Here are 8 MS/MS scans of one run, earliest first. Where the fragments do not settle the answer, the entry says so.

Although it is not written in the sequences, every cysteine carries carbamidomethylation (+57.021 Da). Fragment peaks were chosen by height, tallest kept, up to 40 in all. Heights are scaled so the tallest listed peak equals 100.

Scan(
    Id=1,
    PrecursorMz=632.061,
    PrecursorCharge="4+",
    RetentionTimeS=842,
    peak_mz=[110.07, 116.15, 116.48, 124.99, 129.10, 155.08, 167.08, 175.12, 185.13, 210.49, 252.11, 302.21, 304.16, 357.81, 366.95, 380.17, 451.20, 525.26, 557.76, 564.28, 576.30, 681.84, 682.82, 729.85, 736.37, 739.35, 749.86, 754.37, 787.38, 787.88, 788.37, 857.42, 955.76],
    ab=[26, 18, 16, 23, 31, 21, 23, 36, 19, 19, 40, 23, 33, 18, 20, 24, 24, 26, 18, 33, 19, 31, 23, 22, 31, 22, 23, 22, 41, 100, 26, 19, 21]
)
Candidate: NHQALTATNPNSSLQDRDKEER via the M+1 peak, probability 85%
Cleavages seen: 9 of 21
Neutral mass: 2524.215 Da (M+1 peak)
Fragment matches: immonium H (110.07), y1 (175.12), int AL (185.13), b2 (252.11), y2 (304.16), b3 (380.17), b4 (451.20), y13^3+ (525.26), b5 (564.28), y11^2+ (681.84), y12-H2O^2+ (729.85), b7 (736.37), y13^2+ (787.38), y13^2+ iso1 (787.88)

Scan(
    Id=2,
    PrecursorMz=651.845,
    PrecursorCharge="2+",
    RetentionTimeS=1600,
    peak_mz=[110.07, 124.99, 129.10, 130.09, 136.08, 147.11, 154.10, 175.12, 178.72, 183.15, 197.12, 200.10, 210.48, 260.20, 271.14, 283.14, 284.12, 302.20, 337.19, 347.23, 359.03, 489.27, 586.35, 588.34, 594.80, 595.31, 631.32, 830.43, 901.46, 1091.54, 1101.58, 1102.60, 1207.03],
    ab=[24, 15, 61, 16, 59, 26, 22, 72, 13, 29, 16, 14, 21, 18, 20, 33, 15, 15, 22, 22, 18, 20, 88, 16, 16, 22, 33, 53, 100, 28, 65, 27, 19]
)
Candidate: QATVAAQAAWQR via the M+2 peak, probability 99%
Cleavages seen: 6 of 11
Neutral mass: 1301.675 Da (M+2 peak)
Fragment matches: y1 (175.12), b2 (200.10), int AAQ (271.14), b3-H2O (283.14), b3-NH3 (284.12), y3 (489.27), y5 (631.32), y7 (830.43), y8 (901.46), y10 (1101.58)

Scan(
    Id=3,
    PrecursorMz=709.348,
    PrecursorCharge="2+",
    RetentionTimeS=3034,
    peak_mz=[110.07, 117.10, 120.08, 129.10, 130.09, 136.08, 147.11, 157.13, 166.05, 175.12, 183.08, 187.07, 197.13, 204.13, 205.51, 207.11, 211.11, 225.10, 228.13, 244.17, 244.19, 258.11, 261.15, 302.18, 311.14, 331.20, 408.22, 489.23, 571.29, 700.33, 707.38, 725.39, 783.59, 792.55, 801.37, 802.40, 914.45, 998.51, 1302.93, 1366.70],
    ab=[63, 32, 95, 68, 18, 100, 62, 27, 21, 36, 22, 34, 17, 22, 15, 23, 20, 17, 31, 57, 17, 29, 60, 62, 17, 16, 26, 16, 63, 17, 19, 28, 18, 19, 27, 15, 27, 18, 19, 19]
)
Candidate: VQQM[Oxidation]LTEYFGGK via the M+1 peak, probability 99%
Cleavages seen: 9 of 11
Neutral mass: 1416.681 Da (M+1 peak)
Fragment matches: immonium F (120.08), y1-H2O (129.10), y1-NH3 (130.09), immonium Y (136.08), y1 (147.11), y2 (204.13), b2-NH3 (211.11), b2 (228.13), y3 (261.15), int YF (311.14), y4 (408.22), y5 (571.29), y6 (700.33), y7 (801.37), y8 (914.45)

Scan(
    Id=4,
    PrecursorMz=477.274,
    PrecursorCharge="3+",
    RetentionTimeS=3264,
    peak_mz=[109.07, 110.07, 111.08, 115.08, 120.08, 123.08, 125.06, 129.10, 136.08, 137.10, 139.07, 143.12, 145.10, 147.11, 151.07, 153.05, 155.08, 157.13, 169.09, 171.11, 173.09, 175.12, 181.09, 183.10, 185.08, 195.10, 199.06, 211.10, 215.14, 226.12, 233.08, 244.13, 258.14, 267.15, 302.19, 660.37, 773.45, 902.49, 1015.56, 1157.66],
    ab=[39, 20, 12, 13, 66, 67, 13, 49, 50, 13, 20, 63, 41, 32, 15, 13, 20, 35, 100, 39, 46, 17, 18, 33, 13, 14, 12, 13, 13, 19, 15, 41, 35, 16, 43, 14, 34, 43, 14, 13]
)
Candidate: VATAALEILRDEK via the M+1 peak, probability 99%
Cleavages seen: 7 of 12
Neutral mass: 1428.800 Da (M+1 peak)
Fragment matches: y1-H2O (129.10), a2 (143.12), y1 (147.11), b2 (171.11), int ATA-H2O (226.12), int ATA (244.13), y2-H2O (258.14), y5 (660.37), y6 (773.45), y7 (902.49), y8 (1015.56), y10 (1157.66)

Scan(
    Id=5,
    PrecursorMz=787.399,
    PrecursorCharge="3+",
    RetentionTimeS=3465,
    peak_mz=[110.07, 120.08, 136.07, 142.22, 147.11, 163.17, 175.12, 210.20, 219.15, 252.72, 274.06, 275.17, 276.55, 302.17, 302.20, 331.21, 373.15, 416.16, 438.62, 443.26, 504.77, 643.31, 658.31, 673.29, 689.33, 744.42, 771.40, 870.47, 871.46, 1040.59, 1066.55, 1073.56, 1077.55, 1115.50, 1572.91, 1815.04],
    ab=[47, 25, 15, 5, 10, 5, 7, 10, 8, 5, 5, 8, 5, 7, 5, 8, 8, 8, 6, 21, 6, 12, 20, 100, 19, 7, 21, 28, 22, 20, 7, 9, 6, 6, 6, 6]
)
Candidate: ARDSVEIVHYDPGTVEFPAGAK via the M+2 peak, probability 90%
Cleavages seen: 7 of 21
Neutral mass: 2359.175 Da (M+2 peak)
Fragment matches: immonium H (110.07), immonium F (120.08), immonium Y (136.07), y1 (147.11), y3 (275.17), int HYD (416.16), y5 (443.26), b11^2+ (643.31), b6 (658.31), b7 (771.40), b8 (870.47), y11 (1073.56)

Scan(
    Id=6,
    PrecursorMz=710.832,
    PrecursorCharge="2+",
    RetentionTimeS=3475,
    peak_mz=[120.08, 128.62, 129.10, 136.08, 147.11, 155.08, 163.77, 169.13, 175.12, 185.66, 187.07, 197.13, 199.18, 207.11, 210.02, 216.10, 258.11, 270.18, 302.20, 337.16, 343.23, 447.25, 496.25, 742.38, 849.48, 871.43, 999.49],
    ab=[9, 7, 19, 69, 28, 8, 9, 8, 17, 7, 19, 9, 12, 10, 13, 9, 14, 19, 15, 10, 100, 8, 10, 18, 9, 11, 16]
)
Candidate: GEAYQEFVSAYR via the M+1 peak, probability 99%
Cleavages seen: 7 of 11
Neutral mass: 1419.649 Da (M+1 peak)
Fragment matches: immonium F (120.08), immonium Y (136.08), y1 (175.12), b2 (187.07), b3 (258.11), y4 (496.25), y6 (742.38), y7 (871.43), y8 (999.49)

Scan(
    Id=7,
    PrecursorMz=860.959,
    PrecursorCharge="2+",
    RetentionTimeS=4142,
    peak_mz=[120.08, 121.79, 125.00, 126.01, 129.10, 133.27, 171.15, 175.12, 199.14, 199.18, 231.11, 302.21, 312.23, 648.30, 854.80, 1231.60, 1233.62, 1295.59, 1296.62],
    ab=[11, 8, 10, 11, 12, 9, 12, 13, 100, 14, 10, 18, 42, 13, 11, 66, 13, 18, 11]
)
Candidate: VVILPGSGTFGM[Oxidation]EAVAR via the M+1 peak, probability 80%
Neutral mass: 1719.903 Da (M+1 peak)
Fragment matches: immonium F (120.08), a2 (171.15), y1 (175.12), b2 (199.14), b3 (312.23), y13^2+ (648.30), y13-CH4SO (1231.60), y13 (1295.59)

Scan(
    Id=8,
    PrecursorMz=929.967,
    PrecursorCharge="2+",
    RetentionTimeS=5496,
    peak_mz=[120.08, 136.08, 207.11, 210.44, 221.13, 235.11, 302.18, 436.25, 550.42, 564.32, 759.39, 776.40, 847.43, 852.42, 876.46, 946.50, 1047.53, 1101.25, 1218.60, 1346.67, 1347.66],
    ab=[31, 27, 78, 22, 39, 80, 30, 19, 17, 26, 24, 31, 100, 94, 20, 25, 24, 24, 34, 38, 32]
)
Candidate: SFIYGAGNTVAPDELFR via the M+2 peak, probability 99%
Cleavages seen: 8 of 16
Neutral mass: 1857.919 Da (M+2 peak)
Fragment matches: immonium F (120.08), immonium Y (136.08), a2 (207.11), b2 (235.11), y4 (564.32), y6 (776.40), y7 (847.43), y16-H2O^2+ (876.46), y8 (946.50), y9 (1047.53), y11 (1218.60), y13 (1346.67)

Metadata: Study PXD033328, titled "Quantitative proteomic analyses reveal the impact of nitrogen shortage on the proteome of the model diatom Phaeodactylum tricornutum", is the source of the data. Species of origin: Phaeodactylum tricornutum. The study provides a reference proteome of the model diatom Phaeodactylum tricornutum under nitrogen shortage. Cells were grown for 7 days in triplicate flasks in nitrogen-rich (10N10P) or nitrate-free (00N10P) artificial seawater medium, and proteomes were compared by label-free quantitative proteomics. Conditions of this sample: strain: Pt1 CCMP2561; material: cells; time: 7 days. Digestion of the proteins employed trypsin. Instrument and fragmentation method: Q Exactive HF, HCD.